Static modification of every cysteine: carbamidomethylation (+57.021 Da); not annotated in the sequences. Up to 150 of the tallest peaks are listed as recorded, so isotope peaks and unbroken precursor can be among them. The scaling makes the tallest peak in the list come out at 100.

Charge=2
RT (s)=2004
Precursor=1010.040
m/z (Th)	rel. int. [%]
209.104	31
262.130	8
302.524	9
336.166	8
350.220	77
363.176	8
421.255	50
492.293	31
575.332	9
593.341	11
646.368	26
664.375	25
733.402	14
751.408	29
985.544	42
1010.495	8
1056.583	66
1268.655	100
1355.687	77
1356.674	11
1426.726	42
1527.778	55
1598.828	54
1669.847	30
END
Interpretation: LVHAATASPDAPGGSLIATGGR (prob. 45%); or IVHAATASPDAPGGSLIATGGR (prob. 45%)
I/L variants: identical fragment masses.
Explained peaks, taking the likeliest candidate: y14 1268.655, b3 350.220, y15 1355.687, y12 1056.583, y17 1527.778, y18 1598.828, b4 421.255, y11 985.544, y16 1426.726, HA internal 209.104, b5 492.293, y19 1669.847, b8 751.408, b7-18 646.368, b7 664.375, b8-18 733.402, b6 593.341, b6-18 575.332

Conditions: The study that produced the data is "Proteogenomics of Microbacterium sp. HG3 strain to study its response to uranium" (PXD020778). This sample is of Microbacterium sp. origin. Digest: trypsin. Instrument = Q Exactive HF.